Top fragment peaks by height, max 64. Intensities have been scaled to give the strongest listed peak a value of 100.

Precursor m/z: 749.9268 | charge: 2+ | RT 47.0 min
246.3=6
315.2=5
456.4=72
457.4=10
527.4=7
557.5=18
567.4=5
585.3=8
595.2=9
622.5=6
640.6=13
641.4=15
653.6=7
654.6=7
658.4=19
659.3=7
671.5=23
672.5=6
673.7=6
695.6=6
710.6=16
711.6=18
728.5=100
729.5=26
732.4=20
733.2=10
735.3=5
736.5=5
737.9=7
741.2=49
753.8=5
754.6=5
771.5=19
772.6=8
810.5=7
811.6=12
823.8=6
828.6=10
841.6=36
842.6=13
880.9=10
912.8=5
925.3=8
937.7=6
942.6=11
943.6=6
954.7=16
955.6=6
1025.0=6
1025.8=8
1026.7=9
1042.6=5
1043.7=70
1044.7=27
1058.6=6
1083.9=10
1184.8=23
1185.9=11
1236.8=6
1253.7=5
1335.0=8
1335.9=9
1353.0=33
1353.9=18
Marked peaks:
y2 246.3
b3 315.2
y4 456.4
y4 isotope 457.4
b5-18 527.4
y5 557.5
b6-18 or y12-18^2 640.6
b6-17 641.4
y6-18 653.6
b6 658.4
b6 isotope 659.3
y6 671.5
y6 isotope 672.5
y7-18 710.6
y7-17 711.6
y7 728.5
y7 isotope 729.5
parent-18^2 741.2
b7 771.5
b7 isotope 772.6
b8-18 810.5
b8-17 811.6
b8 828.6
y8 841.6
y8 isotope 842.6
y9-17 937.7
b9 942.6
b9 isotope 943.6
y9 954.7
y9 isotope 955.6
b10-17 1026.7
b10 1043.7
b10 isotope 1044.7
y10 1083.9
y11 1184.8
y11 isotope 1185.9
b12-17 1236.8
b12 1253.7
b13 1353.0
b13 isotope 1353.9
Matches:
1) NSITELIGNTPIVK 0.99
Modified residues: none | Formula: C66H115N17O22 | Precursor mass error: -0.8 ppm | Residues whose order the peaks leave open: N1-I3, P11-I12

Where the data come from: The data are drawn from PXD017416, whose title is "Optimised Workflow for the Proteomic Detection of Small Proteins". Sample origin: Bacillus subtilis subsp. subtilis str. 168. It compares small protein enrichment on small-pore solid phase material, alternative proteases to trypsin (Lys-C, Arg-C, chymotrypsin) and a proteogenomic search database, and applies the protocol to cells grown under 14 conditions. Recorded for this sample: strain: 168 trp+; material: cells (intracellular proteins); extract: Lys-C digest; method: LTQ Orbitrap Elite, CID. The digesting enzyme was trypsin. These are CID spectra. Fragment m/z values are accurate only to about 0.5.